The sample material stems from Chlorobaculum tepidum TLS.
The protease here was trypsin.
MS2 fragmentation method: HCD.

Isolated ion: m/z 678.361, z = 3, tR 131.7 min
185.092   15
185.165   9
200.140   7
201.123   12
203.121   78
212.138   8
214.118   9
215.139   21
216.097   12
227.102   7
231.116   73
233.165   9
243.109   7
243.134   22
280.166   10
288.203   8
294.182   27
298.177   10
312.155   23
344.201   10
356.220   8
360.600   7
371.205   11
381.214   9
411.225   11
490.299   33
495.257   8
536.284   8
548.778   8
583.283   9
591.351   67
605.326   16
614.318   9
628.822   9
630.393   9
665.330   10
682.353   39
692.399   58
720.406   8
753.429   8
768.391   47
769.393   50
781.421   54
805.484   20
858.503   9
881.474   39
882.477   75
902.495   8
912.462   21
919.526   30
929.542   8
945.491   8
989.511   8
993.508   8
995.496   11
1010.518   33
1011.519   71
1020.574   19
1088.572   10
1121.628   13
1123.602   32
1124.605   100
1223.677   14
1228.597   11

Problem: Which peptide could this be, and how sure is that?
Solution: KNQPDVVMTTNITPSIFK
How sure: almost certain, 99%
Next best: none

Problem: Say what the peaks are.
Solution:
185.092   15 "none"
185.165   9 "none"
200.140   7 "none"
201.123   12 "none"
203.121   78 "none"
212.138   8 "none"
214.118   9 "none"
215.139   21 "none"
216.097   12 "none"
227.102   7 "none"
231.116   73 "none"
233.165   9 "none"
243.109   7 "none"
243.134   22 "none"
280.166   10 "int(PSI-H2O)"
288.203   8 "none"
294.182   27 "y(2)"
298.177   10 "int(PSI)"
312.155   23 "int(PDV)"
344.201   10 "none"
356.220   8 "none"
360.600   7 "none"
371.205   11 "b(3)"
381.214   9 "none"
411.225   11 "int(PDVV)"
490.299   33 "none"
495.257   8 "none"
536.284   8 "none"
548.778   8 "b(10)-H2O^2"
583.283   9 "b(5)"
591.351   67 "y(5)"
605.326   16 "none"
614.318   9 "none"
628.822   9 "none"
630.393   9 "none"
665.330   10 "b(6)-NH3"
682.353   39 "b(6)"
692.399   58 "y(6)"
720.406   8 "none"
753.429   8 "a(7)"
768.391   47 "none"
769.393   50 "none"
781.421   54 "b(7)"
805.484   20 "y(7)"
858.503   9 "none"
881.474   39 "none"
882.477   75 "none"
902.495   8 "y(8)-NH3"
912.462   21 "b(8)"
919.526   30 "y(8)"
929.542   8 "none"
945.491   8 "none"
989.511   8 "none"
993.508   8 "none"
995.496   11 "b(9)-H2O"
1010.518   33 "none"
1011.519   71 "none"
1020.574   19 "y(9)"
1088.572   10 "none"
1121.628   13 "y(10)"
1123.602   32 "none"
1124.605   100 "none"
1223.677   14 "none"
1228.597   11 "b(11)"
Probable second peptide in the scan: MVIELYDTTLR, charge 2, m/z 677.36; its peaks: b(2) = 231.116, y(2) = 288.203, b(3) = 344.201, y(4) = 490.299, y(5) = 605.326, y(6) = 768.391, y(7) = 881.474, y(8) = 1010.518, y(9) = 1123.602